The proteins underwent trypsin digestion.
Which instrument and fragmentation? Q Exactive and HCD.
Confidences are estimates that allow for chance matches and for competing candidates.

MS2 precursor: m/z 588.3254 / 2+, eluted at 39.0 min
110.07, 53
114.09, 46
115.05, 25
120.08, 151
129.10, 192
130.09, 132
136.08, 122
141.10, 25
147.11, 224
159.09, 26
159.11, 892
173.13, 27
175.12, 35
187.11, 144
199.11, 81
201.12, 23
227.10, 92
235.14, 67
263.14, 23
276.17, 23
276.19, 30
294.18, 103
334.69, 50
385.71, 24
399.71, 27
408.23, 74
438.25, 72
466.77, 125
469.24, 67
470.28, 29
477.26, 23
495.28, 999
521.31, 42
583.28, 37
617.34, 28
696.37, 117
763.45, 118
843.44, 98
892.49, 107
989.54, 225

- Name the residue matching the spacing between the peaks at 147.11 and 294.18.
  Subtraction gives 147.07, which matches the residue mass of phenylalanine (F) (147.07).

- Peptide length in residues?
  Its length is 9 residues.

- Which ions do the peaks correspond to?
  147.11: y(1), 294.18: y(2), 521.31: y(4), 763.45: y(5), 892.49: y(6), 989.54: y(7), 495.28: y(7)++, 187.11: b(2), 129.10: y(1)-H2O, 130.09: y(1)-NH3, 276.17: y(2)-H2O, 159.11: a(2), 199.11: internal-PE-CO, 227.10: internal-PE, 469.24: internal-PEK[GG], 470.28: internal-K[GG]NL, 583.28: internal-PEK[GG]N, 617.34: internal-K[GG]NLF, 696.37: internal-PEK[GG]NL, 843.44: internal-PEK[GG]NLF, 120.08: imm. F

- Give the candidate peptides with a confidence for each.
  SVPEK[GG]NLFK
Posterior probability: 0.99